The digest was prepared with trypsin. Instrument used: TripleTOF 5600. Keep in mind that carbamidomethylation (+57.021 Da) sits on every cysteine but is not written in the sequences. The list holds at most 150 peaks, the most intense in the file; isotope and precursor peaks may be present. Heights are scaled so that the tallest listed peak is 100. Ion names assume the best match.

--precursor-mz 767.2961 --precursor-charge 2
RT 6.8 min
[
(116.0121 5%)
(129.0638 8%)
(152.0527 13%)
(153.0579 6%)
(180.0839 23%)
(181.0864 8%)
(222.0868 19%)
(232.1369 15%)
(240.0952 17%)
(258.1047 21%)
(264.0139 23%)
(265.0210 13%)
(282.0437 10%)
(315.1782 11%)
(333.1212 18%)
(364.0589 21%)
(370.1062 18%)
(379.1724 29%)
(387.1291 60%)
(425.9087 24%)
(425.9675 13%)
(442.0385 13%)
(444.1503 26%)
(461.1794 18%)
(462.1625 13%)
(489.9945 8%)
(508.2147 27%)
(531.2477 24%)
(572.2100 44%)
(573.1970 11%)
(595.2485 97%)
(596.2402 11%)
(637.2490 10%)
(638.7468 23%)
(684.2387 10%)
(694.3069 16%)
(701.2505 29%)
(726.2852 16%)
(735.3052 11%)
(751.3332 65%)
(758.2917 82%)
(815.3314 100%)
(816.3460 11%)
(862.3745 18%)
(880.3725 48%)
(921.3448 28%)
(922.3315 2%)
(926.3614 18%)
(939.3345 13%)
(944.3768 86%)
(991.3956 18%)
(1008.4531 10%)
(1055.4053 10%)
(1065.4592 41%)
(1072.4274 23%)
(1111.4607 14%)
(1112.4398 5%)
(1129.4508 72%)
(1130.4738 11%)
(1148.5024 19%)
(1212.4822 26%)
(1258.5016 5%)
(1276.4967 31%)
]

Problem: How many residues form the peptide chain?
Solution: It contains 13 residues.

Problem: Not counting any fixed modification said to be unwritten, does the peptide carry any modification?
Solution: Yes, it carries oxidation on M3 and oxidation on M11.

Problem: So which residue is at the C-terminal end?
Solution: R, arginine.

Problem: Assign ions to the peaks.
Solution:
y2	232.14
y3	379.17
y4	508.21
y5	595.25
y7	815.33
y8	944.38
y9	1072.43
y10	1129.45
y11	1276.50
y11(2+)	638.75
b2	258.10
b4	462.16
b8	939.33
y3-64	315.18
y5-64	531.25
y6-64	694.31
y7-64	751.33
y8-64	880.37
y8-18	926.36
y9-17	1055.41
y10-64	1065.46
y10-17	1112.44
y11-64	1212.48
b2-18	240.10
b3-18	387.13
b4-18	444.15
b5-18	572.21
b5-17	573.20
b6-18	701.25
b8-18	921.34
b8-17	922.33
precursor-18(2+)	758.29
internal QM(ox)G	333.12
internal QM(ox)GQ	461.18

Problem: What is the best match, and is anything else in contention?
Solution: EQM(ox)GQEGYSEM(ox)GR
Certainty: high, 90%

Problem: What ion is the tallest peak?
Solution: The ion y7 accounts for m/z 815.3314: the last 7 residues (GYSEMGR), charge 1+.

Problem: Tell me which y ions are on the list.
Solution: y2, y3, y4, y5, y7, y8, y9, y10 and y11.

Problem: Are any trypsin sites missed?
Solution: No missed sites.

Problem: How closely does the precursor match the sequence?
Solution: The expected m/z is 767.3009, making the error -6.2 ppm.